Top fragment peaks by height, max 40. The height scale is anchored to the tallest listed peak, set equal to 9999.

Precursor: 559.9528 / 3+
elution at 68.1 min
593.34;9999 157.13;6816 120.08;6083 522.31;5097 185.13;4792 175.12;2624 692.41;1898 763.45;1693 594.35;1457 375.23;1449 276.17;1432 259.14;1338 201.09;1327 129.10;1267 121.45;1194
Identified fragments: 175.12 [y1] | 276.17 [y2] | 375.23 [y3] | 522.31 [y4] | 593.34 [y5] | 692.41 [y6] | 763.45 [y7] | 185.13 [b2] | 259.14 [y2-NH3] | 157.13 [a2] | 201.09 [internal-AE] | 120.08 [F immonium]
Proposed peptides:
#1 ALATAGDDAEAVAFVTR, probability 0.99
Mods: none; Theoretical neutral mass: 1676.8370 Da; Precursor error: -0.2 ppm; Backbone bonds with an ion: 8 of 16; Precursor neutral mass: 1676.837 Da

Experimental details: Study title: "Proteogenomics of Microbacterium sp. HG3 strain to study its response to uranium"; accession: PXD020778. Source species: Microbacterium sp. The sample: strain: HG3. Proteins were cut into peptides with trypsin. Spectra from Q Exactive HF.